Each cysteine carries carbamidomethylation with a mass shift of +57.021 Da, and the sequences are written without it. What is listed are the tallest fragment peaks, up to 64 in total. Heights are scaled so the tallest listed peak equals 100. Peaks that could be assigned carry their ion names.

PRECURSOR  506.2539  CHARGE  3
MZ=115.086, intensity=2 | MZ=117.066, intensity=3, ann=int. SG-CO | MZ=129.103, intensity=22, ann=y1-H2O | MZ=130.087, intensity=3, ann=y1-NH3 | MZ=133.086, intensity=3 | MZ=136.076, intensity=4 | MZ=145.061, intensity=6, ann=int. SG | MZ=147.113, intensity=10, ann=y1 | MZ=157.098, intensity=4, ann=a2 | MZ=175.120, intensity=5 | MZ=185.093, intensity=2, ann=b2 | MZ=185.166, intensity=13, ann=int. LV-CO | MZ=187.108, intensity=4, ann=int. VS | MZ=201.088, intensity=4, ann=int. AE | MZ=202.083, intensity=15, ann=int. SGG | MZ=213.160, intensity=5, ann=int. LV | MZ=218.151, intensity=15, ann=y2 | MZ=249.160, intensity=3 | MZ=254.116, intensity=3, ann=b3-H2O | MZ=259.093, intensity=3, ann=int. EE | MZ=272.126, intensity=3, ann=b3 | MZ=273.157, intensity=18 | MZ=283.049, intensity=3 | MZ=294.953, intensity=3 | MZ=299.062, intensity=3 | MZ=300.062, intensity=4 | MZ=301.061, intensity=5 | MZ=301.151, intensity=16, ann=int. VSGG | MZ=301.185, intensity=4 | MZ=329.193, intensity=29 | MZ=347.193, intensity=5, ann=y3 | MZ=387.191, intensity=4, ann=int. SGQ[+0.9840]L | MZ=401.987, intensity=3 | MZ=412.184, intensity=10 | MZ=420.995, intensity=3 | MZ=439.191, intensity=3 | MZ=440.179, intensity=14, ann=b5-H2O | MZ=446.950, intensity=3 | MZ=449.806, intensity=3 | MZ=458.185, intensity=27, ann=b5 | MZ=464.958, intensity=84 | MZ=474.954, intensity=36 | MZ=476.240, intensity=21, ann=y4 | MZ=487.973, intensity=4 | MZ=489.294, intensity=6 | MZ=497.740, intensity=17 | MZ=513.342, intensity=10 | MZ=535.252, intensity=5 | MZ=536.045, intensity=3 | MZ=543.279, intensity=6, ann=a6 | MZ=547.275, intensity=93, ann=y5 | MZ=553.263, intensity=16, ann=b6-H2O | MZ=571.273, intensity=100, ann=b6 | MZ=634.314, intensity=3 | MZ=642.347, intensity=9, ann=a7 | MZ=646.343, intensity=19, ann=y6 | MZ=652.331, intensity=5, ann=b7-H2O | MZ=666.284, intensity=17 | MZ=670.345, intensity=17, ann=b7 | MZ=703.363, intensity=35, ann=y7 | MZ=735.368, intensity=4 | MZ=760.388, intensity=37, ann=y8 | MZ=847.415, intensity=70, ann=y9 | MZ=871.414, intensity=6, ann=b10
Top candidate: PSSGQ[+0.9840]LVSGGVAEEAK
P(correct): 99%
Close rivals: none in contention
Elemental formula: C63H105N17O26
Calculated mass: 1515.7417 Da
Error: -1.2 ppm
Matched intensity: 67%
Bond coverage: 13 of 15
Observed mass: 1515.740 Da
Order not fixed by the main ion series: P1-S2, G4-Q5

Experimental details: Organism of origin: Homo sapiens. Dissociation method: HCD.